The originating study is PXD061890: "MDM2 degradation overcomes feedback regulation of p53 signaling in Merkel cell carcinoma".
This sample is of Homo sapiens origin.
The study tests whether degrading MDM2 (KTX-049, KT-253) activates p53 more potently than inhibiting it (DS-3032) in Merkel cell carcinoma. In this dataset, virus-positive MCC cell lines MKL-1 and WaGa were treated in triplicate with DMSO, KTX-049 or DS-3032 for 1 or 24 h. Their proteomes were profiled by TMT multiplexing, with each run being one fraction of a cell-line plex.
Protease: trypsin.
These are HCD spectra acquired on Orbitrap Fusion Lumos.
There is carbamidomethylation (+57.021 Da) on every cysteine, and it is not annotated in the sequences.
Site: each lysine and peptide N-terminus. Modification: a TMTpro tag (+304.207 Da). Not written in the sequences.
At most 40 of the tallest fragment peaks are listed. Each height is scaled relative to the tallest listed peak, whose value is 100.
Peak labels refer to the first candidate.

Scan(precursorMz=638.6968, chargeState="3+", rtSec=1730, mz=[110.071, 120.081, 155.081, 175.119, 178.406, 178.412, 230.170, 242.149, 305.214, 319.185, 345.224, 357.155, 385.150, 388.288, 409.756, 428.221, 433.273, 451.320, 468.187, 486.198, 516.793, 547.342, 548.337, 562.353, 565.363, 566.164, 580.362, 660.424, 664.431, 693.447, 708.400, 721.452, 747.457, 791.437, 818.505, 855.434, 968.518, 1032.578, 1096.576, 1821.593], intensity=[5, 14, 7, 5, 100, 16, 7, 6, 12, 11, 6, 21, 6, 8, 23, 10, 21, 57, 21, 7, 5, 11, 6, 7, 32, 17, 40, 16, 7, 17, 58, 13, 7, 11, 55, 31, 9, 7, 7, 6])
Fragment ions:
120.081: immonium F
155.081: internal-PG
242.149: internal-LQ
305.214: cleaved tag
409.756: y5(2+)
433.273: b1
451.320: y1
548.337: y2-NH3
565.363: y2
664.431: y3
708.400: b4
721.452: y4
791.437: b5-CH4SO
818.505: y5
855.434: b5
968.518: b6
1032.578: b7-CH4SO
1096.576: b7
Proposed sequence: QFGAM[Oxidation]LQPGVNK (prob. 99%)
Precursor mass error: -0.2 ppm
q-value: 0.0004
Neutral mass: 1913.069 Da
Order not fixed by the main ion series: F2-A4